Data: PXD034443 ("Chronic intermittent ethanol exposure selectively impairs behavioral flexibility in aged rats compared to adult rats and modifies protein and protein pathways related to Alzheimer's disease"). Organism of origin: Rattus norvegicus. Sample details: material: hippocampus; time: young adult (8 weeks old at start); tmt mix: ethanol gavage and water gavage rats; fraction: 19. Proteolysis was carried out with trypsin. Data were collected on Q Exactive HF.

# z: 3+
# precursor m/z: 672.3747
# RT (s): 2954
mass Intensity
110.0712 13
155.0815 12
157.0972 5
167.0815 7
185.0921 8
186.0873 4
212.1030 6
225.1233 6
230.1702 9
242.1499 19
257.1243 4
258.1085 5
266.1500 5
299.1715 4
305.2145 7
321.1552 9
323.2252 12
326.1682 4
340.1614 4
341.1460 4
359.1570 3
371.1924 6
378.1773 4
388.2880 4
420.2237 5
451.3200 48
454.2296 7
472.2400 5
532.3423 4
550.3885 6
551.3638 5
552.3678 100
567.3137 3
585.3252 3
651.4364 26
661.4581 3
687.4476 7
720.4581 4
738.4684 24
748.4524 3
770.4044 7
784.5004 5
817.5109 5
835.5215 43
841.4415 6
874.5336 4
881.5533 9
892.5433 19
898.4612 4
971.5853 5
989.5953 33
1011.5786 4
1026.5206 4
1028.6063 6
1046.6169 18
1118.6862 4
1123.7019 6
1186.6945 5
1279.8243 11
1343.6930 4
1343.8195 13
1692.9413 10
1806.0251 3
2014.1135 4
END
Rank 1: LQETLGQAGAGPGPSVTK[TMTpro]
ID confidence: 99%
Theoretical neutral mass: 2014.1020 Da; Precursor mass error: +0.2 ppm; Protein match: Tyrosine-protein phosphatase non-receptor type 23 (Ptpn23, O88902); Protein positions: 298-315; Species: Rattus norvegicus; Precursor neutral mass: 2014.102 Da
Annotation: y(1) (451.32) | y(2) (552.37) | y(3) (651.44) | y(4) (738.47) | y(5) (835.52) | y(6) (892.54) | y(7) (989.60) | y(8) (1046.62) | b(2) (242.15) | b(3) (371.19) | b(4) (472.24) | b(5) (585.33) | b(7) (770.40) | b(8) (841.44) | b(9) (898.46) | b(11) (1026.52) | y(4)-H2O (720.46) | y(5)-H2O (817.51) | y(6)-H2O (874.53) | y(7)-H2O (971.59) | y(8)-H2O (1028.61) | b(2)-NH3 (225.12) | b(4)-H2O (454.23) | b(5)-H2O (567.31) | int(GP) (155.08) | int(PS-CO) (157.10) | int(PS-H2O) (167.08) | int(PS) (185.09) | int(GQ) (186.09) | int(GPG) (212.10) | int(GQA) (257.12) | int(QE) (258.11) | int(LGQ) (299.17) | int(QET-H2O) (341.15) | int(QET) (359.16) | whole tag (305.21)